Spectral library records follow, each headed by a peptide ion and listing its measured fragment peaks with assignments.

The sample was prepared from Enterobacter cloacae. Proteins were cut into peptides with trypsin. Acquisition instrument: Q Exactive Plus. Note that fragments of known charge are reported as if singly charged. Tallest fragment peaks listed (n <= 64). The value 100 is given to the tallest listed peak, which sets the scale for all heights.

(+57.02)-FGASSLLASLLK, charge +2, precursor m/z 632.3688
mz 89.061 abund 8
mz 101.072 abund 5 GA-CO internal
mz 102.056 abund 2
mz 120.081 abund 14 Imm-F
mz 127.087 abund 3
mz 129.067 abund 3 GA internal
mz 129.103 abund 6 y1-H2O
mz 130.087 abund 3 y1-NH3
mz 132.082 abund 12
mz 133.087 abund 16
mz 136.076 abund 2
mz 147.113 abund 6 y1
mz 175.120 abund 3
mz 177.103 abund 100 a1
mz 189.103 abund 22
mz 200.104 abund 3
mz 201.023 abund 21
mz 216.099 abund 3 GAS internal
mz 217.099 abund 14
mz 234.125 abund 9 a2
mz 245.049 abund 17
mz 245.093 abund 3
mz 255.148 abund 3
mz 260.198 abund 6 y2
mz 262.120 abund 55 b2
mz 288.135 abund 7
mz 289.076 abund 8
mz 300.169 abund 8
mz 333.102 abund 3
mz 333.157 abund 11 b3
mz 357.153 abund 2
mz 367.238 abund 3
mz 373.281 abund 3 y3
mz 375.168 abund 5
mz 385.244 abund 2 SLLA internal
mz 402.179 abund 3 b4-H2O
mz 413.252 abund 2
mz 420.192 abund 2 b4
mz 426.179 abund 2
mz 460.314 abund 8 y4
mz 471.198 abund 2
mz 472.281 abund 3
mz 489.213 abund 3 b5-H2O
mz 499.768 abund 2
mz 531.353 abund 9 y5
mz 541.298 abund 4
mz 567.354 abund 3
mz 585.372 abund 2
mz 599.248 abund 2
mz 644.437 abund 21 y6
mz 654.387 abund 2
mz 705.410 abund 3
mz 729.401 abund 2
mz 757.517 abund 7 y7
mz 782.451 abund 2
mz 844.554 abund 19 y8
mz 892.487 abund 2
mz 931.586 abund 31 y9
mz 1002.629 abund 26 y10
mz 1027.570 abund 2
mz 1059.648 abund 27 y11
mz 1060.639 abund 13
mz 1071.640 abund 3
mz 1274.472 abund 2
Est. probability: 85%